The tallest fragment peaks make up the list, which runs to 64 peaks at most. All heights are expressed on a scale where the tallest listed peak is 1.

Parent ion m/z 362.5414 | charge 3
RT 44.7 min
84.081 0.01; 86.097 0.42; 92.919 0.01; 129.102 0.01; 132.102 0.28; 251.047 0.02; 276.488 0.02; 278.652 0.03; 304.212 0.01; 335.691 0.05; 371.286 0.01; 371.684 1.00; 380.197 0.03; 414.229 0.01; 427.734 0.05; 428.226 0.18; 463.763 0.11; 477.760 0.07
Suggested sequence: GERRQDIVL (0.90)
PTMs: none | Molecular formula: C45H80N16O15 | Error: +3.2 ppm | Share of listed intensity explained: 84% | Bonds covered: 3 of 8 | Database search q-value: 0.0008 | Protein: Kinesin-like protein KIF1A (KIF1A, Q12756) | Location: 523-531 | Precursor neutral mass: 1084.602 Da | Order taken from the database: G1-D6
Labelled peaks:
imm. L/I	86.097
y1	132.102
b6²⁺	371.684
b7²⁺	428.226
b8²⁺	477.760

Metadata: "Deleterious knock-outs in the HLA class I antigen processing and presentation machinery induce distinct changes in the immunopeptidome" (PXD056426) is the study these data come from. The origin of the sample is Homo sapiens. The sample: strain: HAP1; material: cultured cells; extract: HLA class I immunopeptides (W6/32 immunoprecipitation). No protease step here; the peptides were measured undigested. MS instrument: Q Exactive HF | fragmentation: HCD.